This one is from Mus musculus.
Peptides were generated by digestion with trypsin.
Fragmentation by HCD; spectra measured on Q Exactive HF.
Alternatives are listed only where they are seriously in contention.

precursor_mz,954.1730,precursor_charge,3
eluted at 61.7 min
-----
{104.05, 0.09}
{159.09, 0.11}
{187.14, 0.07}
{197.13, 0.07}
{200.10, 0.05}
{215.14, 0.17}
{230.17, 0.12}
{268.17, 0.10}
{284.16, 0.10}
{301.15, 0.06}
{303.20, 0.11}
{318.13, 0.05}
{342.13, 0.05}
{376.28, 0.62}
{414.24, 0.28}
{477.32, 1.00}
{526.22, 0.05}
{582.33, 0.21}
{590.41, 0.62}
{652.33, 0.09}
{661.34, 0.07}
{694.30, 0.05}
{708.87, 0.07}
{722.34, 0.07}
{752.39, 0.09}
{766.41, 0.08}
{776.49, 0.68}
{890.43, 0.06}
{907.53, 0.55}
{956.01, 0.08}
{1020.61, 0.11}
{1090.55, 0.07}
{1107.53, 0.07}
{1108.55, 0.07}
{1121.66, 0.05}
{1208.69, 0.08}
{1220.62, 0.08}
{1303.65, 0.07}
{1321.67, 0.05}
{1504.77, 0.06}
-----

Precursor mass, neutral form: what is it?
M = (m/z − 1.00728) × 3 = 2859.497 Da.

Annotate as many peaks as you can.
y1 376.28, y2 477.32, y3 590.41, y4 776.49, y5 907.53, y6 1020.61, y7 1121.66, y8 1208.69, b2 215.14, b4 414.24, b6 582.33, b8 766.41, b11 1107.53, b12 1220.62, b13 1321.67, b2-H2O 197.13, b3-H2O 268.17, b13-H2O 1303.65, a2 187.14, internal-AQ 200.10, internal-TAQ 301.15, internal-MW 318.13, internal-PED 342.13, internal-PSPED 526.22, M immonium 104.05, W immonium 159.09, tag ion 230.17

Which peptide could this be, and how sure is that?
LTAQPAPSPEDLTLSMSTIMWLTK[+229.1629], very strong, 99%

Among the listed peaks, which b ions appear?
b2, b4, b6, b8, b11, b12 and b13.

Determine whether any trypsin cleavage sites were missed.
Zero missed sites.